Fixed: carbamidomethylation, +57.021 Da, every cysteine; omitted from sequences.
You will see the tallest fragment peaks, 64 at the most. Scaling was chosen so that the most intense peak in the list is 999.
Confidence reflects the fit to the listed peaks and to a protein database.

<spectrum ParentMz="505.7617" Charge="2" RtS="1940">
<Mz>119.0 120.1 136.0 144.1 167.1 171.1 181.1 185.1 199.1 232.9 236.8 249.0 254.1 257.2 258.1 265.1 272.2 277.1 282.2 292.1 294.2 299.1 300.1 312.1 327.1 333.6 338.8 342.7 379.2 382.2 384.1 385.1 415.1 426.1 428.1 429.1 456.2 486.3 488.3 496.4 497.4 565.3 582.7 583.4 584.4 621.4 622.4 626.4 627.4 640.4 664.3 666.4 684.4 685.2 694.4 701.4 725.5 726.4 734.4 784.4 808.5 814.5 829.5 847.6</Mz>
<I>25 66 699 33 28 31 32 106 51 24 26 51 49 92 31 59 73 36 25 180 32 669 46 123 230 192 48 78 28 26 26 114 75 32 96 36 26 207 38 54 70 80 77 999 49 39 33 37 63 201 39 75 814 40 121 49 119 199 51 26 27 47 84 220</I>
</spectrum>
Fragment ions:
583.4,y5
684.4,y6
299.1,a2
327.1,b2
847.6,y7
486.3,y4
333.6,y6-H2O^2
292.1,y5^2
385.1,y3
185.1,y1
428.1,b3
829.5,y7-H2O
565.3,y5-H2O
342.7,y6^2
666.4,y6-H2O
272.2,y2
584.4,y5 M+1
254.1,y2-H2O
626.4,b5
429.1,b3 M+1
167.1,y1-H2O
Sequence: YYTPTISR[Label:13C(6)15N(4)]
P(correct): 99%
Chemical formula: C40[13C]6H69N7[15N]4O14
Calculated mass: 1009.5108 Da
Precursor mass error: -1.9 ppm
Intensity explained: 59%
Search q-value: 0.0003
Species: Homo sapiens
Neutral mass: 1009.509 Da
Order not fixed by the main ion series: none

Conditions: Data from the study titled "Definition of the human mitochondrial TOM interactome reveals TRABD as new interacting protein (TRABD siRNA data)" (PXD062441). The biological source of the sample is Homo sapiens. Recorded for this sample: strain: HEK293 Flp-In T-REx; material: whole cell lysate; medium: SILAC DMEM high glucose with 10% dialyzed FBS; time: 72 h after siRNA transfection; silac mix: TRABD siRNA versus non-targeting siRNA. Digested with trypsin. MS2 spectra: HCD, acquired on Orbitrap Ascend. Fragment tolerance: 0.5 m/z.